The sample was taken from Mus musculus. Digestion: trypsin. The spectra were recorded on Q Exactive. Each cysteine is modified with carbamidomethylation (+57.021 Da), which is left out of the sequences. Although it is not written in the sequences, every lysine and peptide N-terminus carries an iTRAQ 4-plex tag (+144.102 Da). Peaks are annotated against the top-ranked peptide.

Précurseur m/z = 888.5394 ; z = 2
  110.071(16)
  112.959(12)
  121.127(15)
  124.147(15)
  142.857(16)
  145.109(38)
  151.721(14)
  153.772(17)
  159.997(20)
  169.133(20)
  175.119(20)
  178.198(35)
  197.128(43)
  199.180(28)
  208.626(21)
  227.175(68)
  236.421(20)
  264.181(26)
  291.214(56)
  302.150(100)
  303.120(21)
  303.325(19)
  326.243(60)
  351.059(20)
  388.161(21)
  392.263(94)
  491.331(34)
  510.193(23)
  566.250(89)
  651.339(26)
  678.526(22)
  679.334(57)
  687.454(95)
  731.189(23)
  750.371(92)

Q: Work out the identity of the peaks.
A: y1 291.214, y2 392.263, y3 491.331, y5 687.454, b3 566.250, b4 679.334, b5 750.371, a1 264.181, a4 651.339, int. PV-CO 169.133, int. PV 197.128, int. LL-CO 199.180, int. LL 227.175, int. CNL 388.161, intact tag 145.109

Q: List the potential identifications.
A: FCNLALLLPVVTK - 99%

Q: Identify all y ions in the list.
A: y1, y2, y3 and y5.